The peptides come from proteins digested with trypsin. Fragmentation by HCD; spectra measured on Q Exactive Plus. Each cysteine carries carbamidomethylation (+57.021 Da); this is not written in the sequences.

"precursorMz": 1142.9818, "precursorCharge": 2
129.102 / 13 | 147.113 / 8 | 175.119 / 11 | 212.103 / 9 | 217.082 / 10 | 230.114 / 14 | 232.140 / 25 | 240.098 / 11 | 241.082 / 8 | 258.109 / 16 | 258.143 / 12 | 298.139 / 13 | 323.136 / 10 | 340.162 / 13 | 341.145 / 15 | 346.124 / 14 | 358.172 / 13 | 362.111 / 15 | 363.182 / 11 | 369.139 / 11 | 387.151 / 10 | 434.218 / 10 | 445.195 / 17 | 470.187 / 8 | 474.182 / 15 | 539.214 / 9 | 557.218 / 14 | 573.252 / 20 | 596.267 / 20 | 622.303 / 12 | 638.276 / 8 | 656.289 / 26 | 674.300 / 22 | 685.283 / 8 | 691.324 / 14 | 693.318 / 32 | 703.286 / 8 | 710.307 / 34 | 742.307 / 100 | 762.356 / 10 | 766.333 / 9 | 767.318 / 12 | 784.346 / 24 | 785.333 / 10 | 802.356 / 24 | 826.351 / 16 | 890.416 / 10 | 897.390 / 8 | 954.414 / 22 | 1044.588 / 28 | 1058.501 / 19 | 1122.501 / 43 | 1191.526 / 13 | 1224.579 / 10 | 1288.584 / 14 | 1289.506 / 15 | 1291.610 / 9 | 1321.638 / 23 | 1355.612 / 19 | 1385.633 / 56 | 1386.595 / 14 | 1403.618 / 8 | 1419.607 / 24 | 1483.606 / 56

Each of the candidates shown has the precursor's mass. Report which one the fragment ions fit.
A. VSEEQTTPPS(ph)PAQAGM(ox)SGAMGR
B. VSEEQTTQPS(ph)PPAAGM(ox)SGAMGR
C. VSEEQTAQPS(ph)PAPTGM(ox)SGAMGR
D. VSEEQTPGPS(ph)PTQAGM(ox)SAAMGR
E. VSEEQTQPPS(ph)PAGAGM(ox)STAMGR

(E)

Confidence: confident
Fragment ions: y15(2+) = 742.307, y15-H3PO4 = 1385.633, y15 = 1483.606, y12 = 1122.501, y15-CH4SO(2+) = 710.307, y15-H3PO4(2+) = 693.318, b6-H2O = 656.289, y2 = 232.140, b7 = 802.356, y15-CH4SO = 1419.607, b7-H2O = 784.346, y10 = 954.414, b6 = 674.300, b5 = 573.252, y13-H3PO4(2+) = 596.267, y12-CH4SO = 1058.501, b4 = 445.195, int(EQ) = 258.109, y8 = 826.351, int(PPS(ph)) = 362.111, y13 = 1289.506, int(SEEQ) = 474.182, int(QT) = 230.114, int(SEE) = 346.124, y14-H3PO4 = 1288.584, int(QTQ) = 358.172, int(QTQ-H2O) = 340.162, b3-H2O = 298.139, y13-H3PO4 = 1191.526, y6 = 622.303, y3 = 363.182, int(EEQ-H2O) = 369.139, y1 = 175.119, int(EQ-H2O) = 240.098, y10-CH4SO = 890.416, b7-NH3 = 785.333, int(EEQ) = 387.151, int(SE) = 217.082, y8-CH4SO = 762.356, y4 = 434.218, int(QT-H2O) = 212.103, y9 = 897.390